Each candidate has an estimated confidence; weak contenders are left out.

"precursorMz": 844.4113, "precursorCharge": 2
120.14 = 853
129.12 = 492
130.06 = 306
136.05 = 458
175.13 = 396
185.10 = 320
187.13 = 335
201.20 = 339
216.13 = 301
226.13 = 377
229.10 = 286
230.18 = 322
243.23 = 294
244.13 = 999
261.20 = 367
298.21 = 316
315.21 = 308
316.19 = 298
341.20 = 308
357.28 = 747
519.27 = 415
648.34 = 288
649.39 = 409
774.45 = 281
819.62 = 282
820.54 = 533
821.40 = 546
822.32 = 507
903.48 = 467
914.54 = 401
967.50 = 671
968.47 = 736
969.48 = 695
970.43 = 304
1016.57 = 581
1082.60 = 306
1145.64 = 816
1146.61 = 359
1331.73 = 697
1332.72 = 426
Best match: NELWEIEDILEER, 0.99
Modified residues: none
Mass error: -1.2 ppm
Share of listed intensity explained: 38%
From protein: Chromo domain-containing protein (A0A913WPX1)
Protein's organism: Exaiptasia diaphana
Observed mass: 1686.808 Da
Peaks accounted for: {"y1": 175.13, "a2": 216.13, "b2-H2O": 226.13, "b2": 244.13, "b3": 357.28, "y6": 774.45, "y7": 903.48, "b7": 914.54, "y8": 1016.57, "y9": 1145.64, "y9+i": 1146.61, "y10": 1331.73, "y10+i": 1332.72}

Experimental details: Species sampled: Exaiptasia diaphana. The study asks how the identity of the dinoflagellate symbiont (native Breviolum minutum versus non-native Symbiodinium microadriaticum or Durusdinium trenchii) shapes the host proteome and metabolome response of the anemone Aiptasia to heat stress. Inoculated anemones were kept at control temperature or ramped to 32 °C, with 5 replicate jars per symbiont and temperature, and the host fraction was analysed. Conditions of this sample: material: host tissue fraction (symbionts removed). Cleavage enzyme: trypsin. Fragmentation was carried out by HCD, with Orbitrap Fusion Lumos as the instrument. Fragment masses are of low resolution, good to about 0.5 m/z.